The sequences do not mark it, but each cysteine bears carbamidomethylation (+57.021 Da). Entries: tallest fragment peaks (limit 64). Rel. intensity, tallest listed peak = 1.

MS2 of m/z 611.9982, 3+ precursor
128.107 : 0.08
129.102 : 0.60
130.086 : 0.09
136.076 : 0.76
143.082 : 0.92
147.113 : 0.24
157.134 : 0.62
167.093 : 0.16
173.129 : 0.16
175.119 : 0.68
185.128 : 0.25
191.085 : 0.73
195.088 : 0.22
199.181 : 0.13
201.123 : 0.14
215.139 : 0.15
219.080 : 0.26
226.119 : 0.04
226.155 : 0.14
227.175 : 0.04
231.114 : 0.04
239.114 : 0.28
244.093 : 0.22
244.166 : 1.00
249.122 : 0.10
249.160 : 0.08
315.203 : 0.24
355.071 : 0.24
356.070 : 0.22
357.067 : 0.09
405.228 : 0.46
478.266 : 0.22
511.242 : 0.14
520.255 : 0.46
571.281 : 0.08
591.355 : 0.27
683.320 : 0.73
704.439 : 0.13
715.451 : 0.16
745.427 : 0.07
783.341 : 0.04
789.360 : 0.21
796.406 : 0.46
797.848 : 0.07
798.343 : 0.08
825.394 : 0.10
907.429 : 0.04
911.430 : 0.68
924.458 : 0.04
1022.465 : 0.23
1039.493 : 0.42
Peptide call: SMVDNKNVELLLYAPK, 99%
Precursor error: +1.2 ppm
Cleavages seen: 8 of 15
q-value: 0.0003
Precursor neutral mass: 1832.973 Da
Order taken from the database: S1-M2, V3-N7, V8-L10
Interpreted peaks: y1-H2O (129.102), y1-NH3 (130.086), imm Y (136.076), y1 (147.113), a2 (191.085), b2 (219.080), y2-H2O (226.155), y2 (244.166), y3 (315.203), y4 (478.266), y5 (591.355), y6 (704.439), b7 (789.360)

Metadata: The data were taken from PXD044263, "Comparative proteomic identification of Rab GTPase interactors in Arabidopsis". The sample analysed here came from Arabidopsis thaliana. Digested with trypsin. Acquisition instrument: Q Exactive.